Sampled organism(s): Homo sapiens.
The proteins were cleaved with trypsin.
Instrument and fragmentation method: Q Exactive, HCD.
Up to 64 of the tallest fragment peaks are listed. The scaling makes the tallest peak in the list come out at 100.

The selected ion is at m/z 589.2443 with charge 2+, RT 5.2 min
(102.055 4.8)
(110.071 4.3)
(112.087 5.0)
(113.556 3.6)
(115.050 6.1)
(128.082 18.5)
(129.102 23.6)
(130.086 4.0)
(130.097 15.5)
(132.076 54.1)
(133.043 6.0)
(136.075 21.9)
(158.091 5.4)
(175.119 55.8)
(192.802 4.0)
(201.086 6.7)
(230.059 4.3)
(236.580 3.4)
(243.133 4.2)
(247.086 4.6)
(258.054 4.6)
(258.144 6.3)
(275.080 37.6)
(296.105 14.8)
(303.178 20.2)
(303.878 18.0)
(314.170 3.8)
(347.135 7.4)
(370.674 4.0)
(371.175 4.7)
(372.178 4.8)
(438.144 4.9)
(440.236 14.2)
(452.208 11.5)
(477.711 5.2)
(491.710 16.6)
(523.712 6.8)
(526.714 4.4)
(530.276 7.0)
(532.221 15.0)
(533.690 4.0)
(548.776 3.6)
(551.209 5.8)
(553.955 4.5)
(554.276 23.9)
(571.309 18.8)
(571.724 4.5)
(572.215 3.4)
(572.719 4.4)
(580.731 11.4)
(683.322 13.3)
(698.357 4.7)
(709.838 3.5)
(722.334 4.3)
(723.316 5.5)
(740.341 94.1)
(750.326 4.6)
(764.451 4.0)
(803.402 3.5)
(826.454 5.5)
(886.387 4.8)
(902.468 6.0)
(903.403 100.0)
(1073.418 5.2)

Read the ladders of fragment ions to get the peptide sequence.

Precursor at m/z 589.2443 and 2+, hence neutral mass 1176.474 Da.

The y series is read from the C-terminus and starts from water plus a proton (19.018):
y1 175.119: +156.101 = R
y2 303.178: +128.059 = Q
y3 440.236: +137.058 = H
y4 554.276: +114.040 = N
y5 683.322: +129.046 = E
y6 740.341: +57.019 = G
y7 903.403: +163.062 = Y
Delta mass, final y ion to intact peptide (MH+): 274.08 = possibly C(+57.02) + N

With a proton (1.007) as the starting point, the b ladder from the N-terminus reads:
b2 275.080: +274.073 = possibly C(+57.02) + N
b3 438.144: +163.064 = Y

The steps fix [274.073 Da]YGENHQR, where a mass stands for residues that they leave open.

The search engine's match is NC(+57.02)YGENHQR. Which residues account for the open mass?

The gap of 274.073 is NC(+57.02), calculated 274.074.
Total: 1176.473 Da calculated, 1176.474 Da from the precursor.

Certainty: confident, 99%
Fragment annotation: 102.055 -> immonium E, 110.071 -> immonium H, 112.087 -> immonium R-NH3, 133.043 -> immonium C(cam), 136.075 -> immonium Y, 158.091 -> y(1)-NH3+, 175.119 -> y(1)+, 247.086 -> a(2)+, 258.054 -> b(2)-NH3+, 275.080 -> b(2)+, 303.178 -> y(2)+, 370.674 -> y(6)++, 438.144 -> b(3)+, 440.236 -> y(3)+, 452.208 -> y(7)++, 523.712 -> y(8)-NH3++, 532.221 -> y(8)++, 554.276 -> y(4)+, 580.731 -> precursor-NH3++, 683.322 -> y(5)+, 722.334 -> y(6)-H2O+, 723.316 -> y(6)-NH3+, 740.341 -> y(6)+, 886.387 -> y(7)-NH3+, 903.403 -> y(7)+